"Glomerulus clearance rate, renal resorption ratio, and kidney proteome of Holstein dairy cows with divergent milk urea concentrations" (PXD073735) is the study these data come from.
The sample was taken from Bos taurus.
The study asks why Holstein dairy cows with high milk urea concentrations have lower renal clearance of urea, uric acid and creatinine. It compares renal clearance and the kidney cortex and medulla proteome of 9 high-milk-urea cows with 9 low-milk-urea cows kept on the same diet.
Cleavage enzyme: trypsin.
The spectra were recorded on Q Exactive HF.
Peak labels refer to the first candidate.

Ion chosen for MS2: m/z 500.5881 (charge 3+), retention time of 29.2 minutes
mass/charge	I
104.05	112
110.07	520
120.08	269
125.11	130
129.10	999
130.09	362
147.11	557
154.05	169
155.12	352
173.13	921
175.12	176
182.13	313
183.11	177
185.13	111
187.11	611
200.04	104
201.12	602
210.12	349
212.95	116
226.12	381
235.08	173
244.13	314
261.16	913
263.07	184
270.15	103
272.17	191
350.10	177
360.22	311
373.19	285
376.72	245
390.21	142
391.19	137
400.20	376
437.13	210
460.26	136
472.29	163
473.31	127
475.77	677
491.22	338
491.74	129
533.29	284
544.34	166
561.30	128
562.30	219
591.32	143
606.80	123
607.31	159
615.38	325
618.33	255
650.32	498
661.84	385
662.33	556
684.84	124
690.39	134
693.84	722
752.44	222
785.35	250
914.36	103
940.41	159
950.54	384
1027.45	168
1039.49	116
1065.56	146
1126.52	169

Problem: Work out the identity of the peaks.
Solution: y1 +K = 147.11 | y2 +N = 261.16 | y3 +V = 360.22 | y4 +L = 473.31 | y5 +A = 544.34 | y6 +A = 615.38 | y7 +H = 752.44 | y7^2 = 376.72 | y9 +PT = 950.54 | y9^2 = 475.77 | y10 +D = 1065.56 | y10^2 = 533.29 | y11^2 +M[+15.9949] = 606.80 | y12^2 +S = 650.32 | y13^2 +S = 693.84 | b2 +LS = 201.12 | b10 = 1027.45 | y1-H2O = 129.10 | y1-NH3 = 130.09 | y2-NH3 = 244.13 | y12-CH4SO^2 = 618.33 | y13-CH4SO^2 = 661.84 | y13-H2O^2 = 684.84 | b2-H2O = 183.11 | b3-H2O = 270.15 | a2 = 173.13 | int(AL) = 185.13 | int(SM[+15.9949]) = 235.08 | int(M[+15.9949]D) = 263.07 | int(SM[+15.9949]D) = 350.10 | int(SSM[+15.9949]D) = 437.13 | int(PTHAAL) = 591.32 | M immonium = 104.05 | H immonium = 110.07 | y11^2 13C = 607.31

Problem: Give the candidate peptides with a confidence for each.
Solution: {"LSSM[+15.9949]DPTHAALVNK": "firm"}

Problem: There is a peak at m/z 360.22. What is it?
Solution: The m/z 360.22 peak is y3, meaning the last 3 residues (VNK), charge 1+.

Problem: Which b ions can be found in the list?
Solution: b2 and b10.

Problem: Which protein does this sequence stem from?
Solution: Glycine N-phenylacetyltransferase (O77512), residues 169 to 182; the same sequence is also encoded elsewhere (other genes: 2).